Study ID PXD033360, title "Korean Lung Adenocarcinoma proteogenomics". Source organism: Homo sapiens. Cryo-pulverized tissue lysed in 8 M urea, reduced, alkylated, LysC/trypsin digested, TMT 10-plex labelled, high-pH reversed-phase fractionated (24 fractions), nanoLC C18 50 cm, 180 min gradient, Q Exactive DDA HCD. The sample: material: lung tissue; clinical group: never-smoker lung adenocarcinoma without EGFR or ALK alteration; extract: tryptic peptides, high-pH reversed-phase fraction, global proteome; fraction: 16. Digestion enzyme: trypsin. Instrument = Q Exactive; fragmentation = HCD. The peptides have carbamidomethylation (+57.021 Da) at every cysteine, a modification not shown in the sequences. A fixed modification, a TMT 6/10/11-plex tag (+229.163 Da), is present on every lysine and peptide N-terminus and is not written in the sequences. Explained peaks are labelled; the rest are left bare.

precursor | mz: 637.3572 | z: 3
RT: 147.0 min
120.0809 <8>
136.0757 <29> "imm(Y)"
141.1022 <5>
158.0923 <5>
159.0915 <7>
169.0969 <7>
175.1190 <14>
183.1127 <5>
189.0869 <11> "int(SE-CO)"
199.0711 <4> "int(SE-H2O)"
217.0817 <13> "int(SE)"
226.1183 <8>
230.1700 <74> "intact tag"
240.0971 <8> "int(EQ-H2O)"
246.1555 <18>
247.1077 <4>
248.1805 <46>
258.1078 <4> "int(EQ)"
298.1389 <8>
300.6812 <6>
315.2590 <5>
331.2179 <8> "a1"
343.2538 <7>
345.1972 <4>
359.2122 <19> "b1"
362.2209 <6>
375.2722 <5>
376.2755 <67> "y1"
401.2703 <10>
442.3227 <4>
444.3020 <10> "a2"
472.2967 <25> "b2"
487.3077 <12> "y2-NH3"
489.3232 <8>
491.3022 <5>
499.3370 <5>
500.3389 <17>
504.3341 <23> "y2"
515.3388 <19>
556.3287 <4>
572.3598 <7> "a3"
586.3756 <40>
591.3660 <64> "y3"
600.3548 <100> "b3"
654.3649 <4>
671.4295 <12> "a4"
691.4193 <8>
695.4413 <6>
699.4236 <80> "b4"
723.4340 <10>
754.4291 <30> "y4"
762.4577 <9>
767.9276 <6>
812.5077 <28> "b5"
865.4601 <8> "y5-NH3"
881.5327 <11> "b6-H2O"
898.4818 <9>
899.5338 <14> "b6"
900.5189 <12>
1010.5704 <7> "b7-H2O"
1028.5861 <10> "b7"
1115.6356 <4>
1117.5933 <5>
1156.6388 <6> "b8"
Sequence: ELQVLSEQYSQK [0.99]
Modified residues: only the fixed ones | Elemental formula: C79[13C]8H142N18[15N]2O27 | Error: -3.4 ppm | Matched intensity: 66% | Bonds covered: 11 of 11 | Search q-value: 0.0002 | Protein: TRIO and F-actin-binding protein (TRIOBP, Q9H2D6) | Location: 2201-2212 | Measured neutral mass: 1909.050 Da | Order not fixed by the main ion series: none